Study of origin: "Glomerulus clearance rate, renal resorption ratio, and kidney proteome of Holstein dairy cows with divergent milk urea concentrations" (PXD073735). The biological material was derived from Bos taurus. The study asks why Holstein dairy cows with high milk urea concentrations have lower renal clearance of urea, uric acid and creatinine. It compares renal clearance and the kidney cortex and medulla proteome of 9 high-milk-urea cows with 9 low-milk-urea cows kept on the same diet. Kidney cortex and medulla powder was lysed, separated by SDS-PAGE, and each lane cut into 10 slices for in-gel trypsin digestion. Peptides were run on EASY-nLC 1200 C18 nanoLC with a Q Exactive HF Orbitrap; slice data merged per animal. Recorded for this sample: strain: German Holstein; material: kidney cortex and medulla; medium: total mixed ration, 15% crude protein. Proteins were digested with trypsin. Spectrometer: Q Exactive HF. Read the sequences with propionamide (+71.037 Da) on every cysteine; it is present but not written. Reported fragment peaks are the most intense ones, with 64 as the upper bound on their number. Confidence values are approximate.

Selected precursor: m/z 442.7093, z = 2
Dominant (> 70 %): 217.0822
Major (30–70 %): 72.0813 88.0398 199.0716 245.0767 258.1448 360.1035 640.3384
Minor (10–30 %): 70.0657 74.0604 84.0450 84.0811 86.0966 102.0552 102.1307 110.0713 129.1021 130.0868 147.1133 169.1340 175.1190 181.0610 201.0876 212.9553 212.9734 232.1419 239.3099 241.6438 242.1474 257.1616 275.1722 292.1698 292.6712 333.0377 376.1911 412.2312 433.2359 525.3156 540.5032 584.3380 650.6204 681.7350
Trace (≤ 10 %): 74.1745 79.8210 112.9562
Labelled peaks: 217.0822 is a2 | 640.3384 is y5 | 88.0398 is a1 | 245.0767 is b2 | 360.1035 is b3 | 258.1448 is y2-NH3 | 110.0713 is imm. H | 86.0966 is imm. L/I | 376.1911 is y6-H2O^2+ | 412.2312 is y3 | 257.1616 is y2-H2O | 129.1021 is y1-H2O | 84.0811 is imm. K-NH3 | 147.1133 is y1 | 275.1722 is y2 | 84.0450 is imm. E-H2O | 130.0868 is y1-NH3 | 525.3156 is y4 | 102.0552 is imm. E
What it could be:
1) DEDLHQK [98%]
Calculated monoisotopic mass: 883.4036 Da
Bonds covered: 5 of 6
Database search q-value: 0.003
Protein's organism: Bos taurus
Termini: one end was not made by the enzyme
Order taken from the database: D1-E2